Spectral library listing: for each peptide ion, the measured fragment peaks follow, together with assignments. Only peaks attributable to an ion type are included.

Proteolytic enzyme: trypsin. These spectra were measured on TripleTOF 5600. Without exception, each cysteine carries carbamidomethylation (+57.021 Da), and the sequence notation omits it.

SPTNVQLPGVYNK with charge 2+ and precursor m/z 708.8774
129.102 5 y1-H2O
155.082 3 internal PG
216.096 4 internal TN
242.151 3 internal QL
261.153 6 y2
286.140 5 b3
400.183 8 b4
417.213 3 internal PGVY
424.216 10 y3
482.227 5 b5-NH3
499.254 8 b5
609.290 6 b6-H2O
627.302 9 b6
660.340 8 y6-NH3
677.362 41 y6
723.363 7 b7-NH3
740.386 12 b7
790.443 10 y7
901.482 5 y8-NH3
918.508 14 y8
993.530 7 b10
1131.621 5 y10
1416.750 100 precursor
Probability correct: 0.99

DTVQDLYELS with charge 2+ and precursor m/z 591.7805
106.051 19 y1
136.074 21 Imm-Y
199.068 11 b2-H2O
217.082 27 b2
219.135 58 y2
244.092 15 internal QD
265.121 16 internal YE-CO
293.112 20 internal YE
298.140 31 b3-H2O
316.152 11 b3
343.161 20 internal VQD
427.178 13 b4-NH3
444.215 12 b4
511.241 23 y4
541.216 10 b5-H2O
559.232 22 b5
654.317 15 b6-H2O
672.320 47 b6
817.370 16 b7-H2O
835.389 23 b7
946.424 23 b8-H2O
964.423 100 b8
1059.499 9 b9-H2O
Probability correct: 0.99

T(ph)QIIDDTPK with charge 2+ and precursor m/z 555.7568
147.111 26 y1
212.102 42 b2-H3PO4
244.171 36 y2
325.188 37 b3-H3PO4
345.220 16 y3
423.170 16 b3
460.234 21 y4
506.773 58 precursor-H3PO4++
575.273 16 y5
670.350 32 y6-H2O
688.355 100 y6
769.368 21 b7-H3PO4
801.444 47 y7
Probability correct: 0.99